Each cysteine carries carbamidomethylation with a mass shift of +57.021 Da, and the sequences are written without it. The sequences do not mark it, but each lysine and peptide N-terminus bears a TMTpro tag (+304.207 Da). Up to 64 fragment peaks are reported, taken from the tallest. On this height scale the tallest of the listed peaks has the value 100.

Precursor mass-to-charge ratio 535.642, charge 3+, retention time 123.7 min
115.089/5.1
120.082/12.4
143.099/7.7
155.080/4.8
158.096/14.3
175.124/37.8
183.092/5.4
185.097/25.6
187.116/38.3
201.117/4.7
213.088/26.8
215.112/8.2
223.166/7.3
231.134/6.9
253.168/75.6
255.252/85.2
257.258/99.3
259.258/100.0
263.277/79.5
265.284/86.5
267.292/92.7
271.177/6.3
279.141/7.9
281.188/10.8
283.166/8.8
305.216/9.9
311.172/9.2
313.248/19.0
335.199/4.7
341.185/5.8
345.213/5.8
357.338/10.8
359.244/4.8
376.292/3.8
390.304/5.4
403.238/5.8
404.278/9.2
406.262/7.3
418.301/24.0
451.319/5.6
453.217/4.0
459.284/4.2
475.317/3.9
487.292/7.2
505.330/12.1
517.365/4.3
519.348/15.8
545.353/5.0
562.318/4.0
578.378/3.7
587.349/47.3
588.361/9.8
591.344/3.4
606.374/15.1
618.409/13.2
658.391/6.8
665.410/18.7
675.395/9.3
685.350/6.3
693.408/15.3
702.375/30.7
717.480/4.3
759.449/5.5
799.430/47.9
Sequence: LTSSLPDVEALR
Probability correct: 99%
PTMs: only the fixed ones
Formula: C64[13C]7H122N16[15N]2O23
Bonds covered: 8 of 11
Measured neutral mass: 1603.904 Da
Order not shown by the fragments: V8-E9, A10-R12
Assigned peaks:
271.177 y(2)-NH3
305.216 intact tag
359.244 y(3)
390.304 a(1)
418.301 b(1)
519.348 b(2)
578.378 a(3)
587.349 y(5)
588.361 b(3)-H2O
606.374 b(3)
665.410 a(4)
675.395 b(4)-H2O
685.350 y(6)-NH3
693.408 b(4)
702.375 y(6)
799.430 y(7)

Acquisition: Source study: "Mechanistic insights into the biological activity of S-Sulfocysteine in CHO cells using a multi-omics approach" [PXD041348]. Sampled organism(s): Cricetulus griseus. The sample: run type: fraction series; strain: CHO-K1 GS; material: cells; extract: tryptic peptides, high pH reversed-phase fraction; fraction: fraction 3. Digest: trypsin. Spectra were acquired on timsTOF Pro.